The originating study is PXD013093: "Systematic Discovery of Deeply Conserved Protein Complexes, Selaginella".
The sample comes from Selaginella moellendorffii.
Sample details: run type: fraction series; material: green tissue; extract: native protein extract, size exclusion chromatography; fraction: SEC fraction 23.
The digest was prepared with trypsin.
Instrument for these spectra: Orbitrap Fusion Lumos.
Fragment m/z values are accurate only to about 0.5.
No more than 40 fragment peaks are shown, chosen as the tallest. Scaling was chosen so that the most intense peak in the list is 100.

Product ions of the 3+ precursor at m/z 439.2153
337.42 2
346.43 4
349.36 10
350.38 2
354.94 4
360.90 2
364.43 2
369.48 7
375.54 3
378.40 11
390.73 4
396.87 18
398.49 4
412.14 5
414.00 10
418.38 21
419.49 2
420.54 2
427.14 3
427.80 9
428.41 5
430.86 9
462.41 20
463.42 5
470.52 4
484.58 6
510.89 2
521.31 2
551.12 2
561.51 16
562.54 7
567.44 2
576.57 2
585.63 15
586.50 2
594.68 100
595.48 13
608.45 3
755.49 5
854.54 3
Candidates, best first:
  GAPHSASM(ox)VLSDK (99%)
PTMs: oxidation on M8
Formula: C54H90N16O20S
Monoisotopic mass: 1314.6238 Da
Error: +0.2 ppm
Share of listed intensity explained: 69%
Backbone bonds with an ion: 6 of 12
Neutral mass: 1314.624 Da
Residues the ladder does not order: G1-A2, P3-A6, S11-K13
Peak identities:
337.42 2 ?
346.43 4 ?
349.36 10 y3
350.38 2 y3 isotope
354.94 4 y6++
360.90 2 ?
364.43 2 ?
369.48 7 ?
375.54 3 ?
378.40 11 b8++
390.73 4 ?
396.87 18 y11+++
398.49 4 y7++
412.14 5 ?
414.00 10 ?
418.38 21 ?
419.49 2 ?
420.54 2 ?
427.14 3 ?
427.80 9 b9++
428.41 5 ?
430.86 9 ?
462.41 20 y4
463.42 5 y4 isotope
470.52 4 ?
484.58 6 b10++
510.89 2 ?
521.31 2 b6
551.12 2 ?
561.51 16 y5
562.54 7 y5 isotope
567.44 2 ?
576.57 2 ?
585.63 15 b12++ or y11-H2O++
586.50 2 ?
594.68 100 y11++
595.48 13 ?
608.45 3 b7
755.49 5 b8
854.54 3 b9